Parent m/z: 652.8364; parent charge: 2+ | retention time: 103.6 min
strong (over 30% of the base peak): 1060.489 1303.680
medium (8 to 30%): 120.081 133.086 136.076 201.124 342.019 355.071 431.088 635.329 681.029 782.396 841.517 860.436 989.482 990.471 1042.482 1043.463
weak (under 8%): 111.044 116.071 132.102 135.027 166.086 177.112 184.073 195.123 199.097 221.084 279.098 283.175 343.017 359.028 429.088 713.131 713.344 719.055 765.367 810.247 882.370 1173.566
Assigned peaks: imm(F) 120.08, y(1) 132.10, imm(Y) 136.08, b(5) 635.33, b(6)-17 765.37, b(6) 782.40, b(8)-18 1042.48, b(8)-17 1043.46, b(8) 1060.49, b(9) 1173.57
First choice: QHIQQFYDLL
Reliability: 0.90
Modifications: none
Chemical formula: C61H89N15O17
Mass error: +1.7 ppm
Share of listed intensity explained: 31%
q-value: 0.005
Protein match: Nuclear receptor subfamily 4 group A member 2 (NR4A2, P43354)
Location: 401-410
Measured neutral mass: 1303.658 Da

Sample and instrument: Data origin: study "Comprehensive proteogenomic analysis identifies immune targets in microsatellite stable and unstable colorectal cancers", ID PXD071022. The sample originates from Homo sapiens. Recorded for this sample: material: primary tumor tissue (colon); clinical group: colorectal adenocarcinoma; extract: HLA class I peptides (W6/32 immunoprecipitation). No digest: the peptides were measured without adding a protease. Mass spectrometer: Orbitrap Ascend.